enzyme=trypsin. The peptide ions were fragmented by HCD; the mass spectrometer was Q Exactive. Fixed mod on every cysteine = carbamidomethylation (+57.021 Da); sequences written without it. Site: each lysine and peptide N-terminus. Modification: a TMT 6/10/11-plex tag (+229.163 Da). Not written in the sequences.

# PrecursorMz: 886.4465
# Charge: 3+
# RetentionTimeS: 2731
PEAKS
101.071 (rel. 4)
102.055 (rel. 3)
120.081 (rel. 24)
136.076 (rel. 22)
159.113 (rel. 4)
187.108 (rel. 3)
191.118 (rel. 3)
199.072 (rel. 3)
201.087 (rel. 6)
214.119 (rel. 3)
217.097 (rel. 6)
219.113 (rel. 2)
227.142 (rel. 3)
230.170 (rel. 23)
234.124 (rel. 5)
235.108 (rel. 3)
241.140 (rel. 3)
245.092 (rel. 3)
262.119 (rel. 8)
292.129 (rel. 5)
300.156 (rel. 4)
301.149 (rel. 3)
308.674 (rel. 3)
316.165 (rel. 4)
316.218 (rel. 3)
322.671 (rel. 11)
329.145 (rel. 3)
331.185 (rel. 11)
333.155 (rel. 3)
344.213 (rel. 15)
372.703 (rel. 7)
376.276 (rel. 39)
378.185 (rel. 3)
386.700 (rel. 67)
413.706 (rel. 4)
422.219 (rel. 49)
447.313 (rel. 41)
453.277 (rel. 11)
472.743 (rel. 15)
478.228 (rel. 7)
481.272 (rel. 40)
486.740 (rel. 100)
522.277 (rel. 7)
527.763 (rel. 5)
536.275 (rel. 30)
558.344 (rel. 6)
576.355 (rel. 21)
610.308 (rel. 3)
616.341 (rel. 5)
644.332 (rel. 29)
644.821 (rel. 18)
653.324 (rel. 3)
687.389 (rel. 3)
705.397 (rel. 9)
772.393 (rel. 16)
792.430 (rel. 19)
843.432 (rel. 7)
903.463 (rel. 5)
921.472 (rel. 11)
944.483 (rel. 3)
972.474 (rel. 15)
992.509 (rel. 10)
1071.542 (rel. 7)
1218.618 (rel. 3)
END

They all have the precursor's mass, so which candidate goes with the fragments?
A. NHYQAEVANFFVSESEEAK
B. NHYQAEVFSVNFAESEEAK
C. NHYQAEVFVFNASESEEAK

B

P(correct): 0.99
Ions assigned:
mz,ion
101.071,Q immonium
102.055,E immonium
120.081,F immonium
136.076,Y immonium
159.113,int(SV-CO)
187.108,int(SV)
191.118,int(FA-CO)
201.087,int(AE)
214.119,int(VN)
217.097,int(FS-H2O)
219.113,int(FA)
230.170,intact tag
234.124,int(NF-CO)
235.108,int(FS)
241.140,b(2)++
262.119,int(NF)
292.129,int(YQ)
300.156,int(AEV)
301.149,int(SVN)
316.218,a(1)
322.671,b(3)++
329.145,int(QAE)
333.155,int(NFA)
344.213,b(1)
376.276,y(1)
378.185,b(4)-NH3++
386.700,b(4)++
413.706,b(5)-NH3++
422.219,b(5)++
447.313,y(2)
453.277,a(2)
478.228,b(6)-NH3++
481.272,b(2)
486.740,b(6)++
527.763,b(7)-NH3++
536.275,b(7)++
558.344,y(3)-H2O
576.355,y(3)
616.341,a(3)
644.332,b(3)
653.324,b(9)++
687.389,y(4)-H2O
705.397,y(4)
772.393,b(4)
792.430,y(5)
843.432,b(5)
903.463,y(6)-H2O
921.472,y(6)
944.483,a(6)
972.474,b(6)
992.509,y(7)
1071.542,b(7)
1218.618,b(8)